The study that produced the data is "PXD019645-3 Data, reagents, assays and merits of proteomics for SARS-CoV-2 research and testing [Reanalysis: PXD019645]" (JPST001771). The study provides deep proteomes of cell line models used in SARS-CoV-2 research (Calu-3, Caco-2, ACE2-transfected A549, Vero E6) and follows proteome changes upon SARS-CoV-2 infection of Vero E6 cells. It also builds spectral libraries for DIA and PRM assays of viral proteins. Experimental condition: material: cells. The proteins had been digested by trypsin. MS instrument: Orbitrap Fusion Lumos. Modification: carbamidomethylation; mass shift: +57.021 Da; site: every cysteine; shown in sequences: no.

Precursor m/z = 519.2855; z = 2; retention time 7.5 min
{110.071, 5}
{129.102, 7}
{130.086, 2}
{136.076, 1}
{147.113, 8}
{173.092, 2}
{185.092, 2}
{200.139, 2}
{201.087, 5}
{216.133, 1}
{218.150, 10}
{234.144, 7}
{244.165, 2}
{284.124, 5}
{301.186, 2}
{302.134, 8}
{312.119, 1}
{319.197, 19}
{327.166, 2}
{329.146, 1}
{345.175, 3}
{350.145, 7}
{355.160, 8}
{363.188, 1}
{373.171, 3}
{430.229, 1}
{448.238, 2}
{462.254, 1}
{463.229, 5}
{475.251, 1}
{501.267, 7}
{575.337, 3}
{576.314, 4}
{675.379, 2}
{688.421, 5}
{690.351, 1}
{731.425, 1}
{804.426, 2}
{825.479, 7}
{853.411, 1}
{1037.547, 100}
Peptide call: HPDLVLESK
Match probability: 0.40
Lower-ranked matches: HPDLVLSEK, 0.30
These differ by one swap of neighbours.
Neutral mass: 1036.556 Da
Fragment annotation (best match):
y1: 147.113
y2: 234.144
y3: 363.188
y5: 575.337
y6: 688.421
b3: 350.145
b4: 463.229
b6: 675.379
b7: 804.426
y1-H2O: 129.102
y1-NH3: 130.086
y2-H2O: 216.133
y3-H2O: 345.175
immonium H: 110.071